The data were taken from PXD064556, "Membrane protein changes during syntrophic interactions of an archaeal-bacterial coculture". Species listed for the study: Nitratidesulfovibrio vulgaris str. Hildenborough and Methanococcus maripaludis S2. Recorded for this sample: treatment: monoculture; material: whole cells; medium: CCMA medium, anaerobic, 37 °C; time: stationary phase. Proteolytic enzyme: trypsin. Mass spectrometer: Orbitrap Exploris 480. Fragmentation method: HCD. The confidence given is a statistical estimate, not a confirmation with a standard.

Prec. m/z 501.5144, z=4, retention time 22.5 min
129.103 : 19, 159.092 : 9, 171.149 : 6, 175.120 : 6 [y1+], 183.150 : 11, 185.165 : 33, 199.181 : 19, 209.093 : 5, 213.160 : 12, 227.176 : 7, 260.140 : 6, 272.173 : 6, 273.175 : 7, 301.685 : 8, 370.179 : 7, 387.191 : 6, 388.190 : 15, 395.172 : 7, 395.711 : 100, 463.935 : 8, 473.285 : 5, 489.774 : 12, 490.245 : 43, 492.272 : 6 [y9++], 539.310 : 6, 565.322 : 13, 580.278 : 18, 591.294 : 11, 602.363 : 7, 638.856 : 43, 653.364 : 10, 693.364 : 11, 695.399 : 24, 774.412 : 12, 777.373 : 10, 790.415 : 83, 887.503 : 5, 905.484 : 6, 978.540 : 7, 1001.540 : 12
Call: EM[Oxidation]EKYIPIVASAHETIR
Match confidence: 0.60
Alternatives: other (0.40)